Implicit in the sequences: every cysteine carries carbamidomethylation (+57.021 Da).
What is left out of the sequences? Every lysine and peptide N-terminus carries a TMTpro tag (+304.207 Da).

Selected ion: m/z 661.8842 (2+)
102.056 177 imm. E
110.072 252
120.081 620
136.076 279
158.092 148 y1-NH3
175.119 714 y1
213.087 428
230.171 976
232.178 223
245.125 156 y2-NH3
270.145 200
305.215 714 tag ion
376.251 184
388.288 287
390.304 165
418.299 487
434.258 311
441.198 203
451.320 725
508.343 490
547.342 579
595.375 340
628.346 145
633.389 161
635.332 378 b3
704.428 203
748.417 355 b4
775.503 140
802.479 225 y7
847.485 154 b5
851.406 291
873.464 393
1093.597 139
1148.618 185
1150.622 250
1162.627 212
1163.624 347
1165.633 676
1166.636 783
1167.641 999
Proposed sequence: SENLVTLSR
Certainty: 90%
Mods: only the fixed ones
Calculated mass: 1321.7526 Da
Share of listed intensity explained: 21%
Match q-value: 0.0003
Residues the ladder does not order: S1-E2, T6-S8

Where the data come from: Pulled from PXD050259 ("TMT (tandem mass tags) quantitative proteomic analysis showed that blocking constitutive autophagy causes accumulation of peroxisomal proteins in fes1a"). Sample source (organism): Arabidopsis thaliana. Experimental condition: material: seedlings; medium: MS solid medium. The enzyme used for digestion was trypsin. How were the spectra acquired? On Q Exactive HF, using HCD.